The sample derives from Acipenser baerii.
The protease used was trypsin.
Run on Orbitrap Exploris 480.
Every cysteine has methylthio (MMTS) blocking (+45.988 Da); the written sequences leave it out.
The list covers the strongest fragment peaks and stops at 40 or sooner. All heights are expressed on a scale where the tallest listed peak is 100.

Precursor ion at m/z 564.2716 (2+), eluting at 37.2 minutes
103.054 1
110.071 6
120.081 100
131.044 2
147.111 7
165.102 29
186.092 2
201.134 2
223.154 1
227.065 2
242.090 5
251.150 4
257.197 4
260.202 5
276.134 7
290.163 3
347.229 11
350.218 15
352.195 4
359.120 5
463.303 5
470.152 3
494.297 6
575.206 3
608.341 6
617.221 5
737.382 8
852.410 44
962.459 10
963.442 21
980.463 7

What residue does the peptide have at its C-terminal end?
Lysine, i.e. K.

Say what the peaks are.
147.111 y1+ +K, 347.229 y3+ +SL, 494.297 y4+ +F, 608.341 y5+ +N, 737.382 y6+ +E, 852.410 y7+ +D, 980.463 y8+ +Q, 276.134 b2+ +FQ, 962.459 y8-H2O+, 963.442 y8-NH3+, 617.221 b5-NH3+, 359.120 int(DEN), 120.081 imm. F

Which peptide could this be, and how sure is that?
- FQDENFSLK, very strong, 99%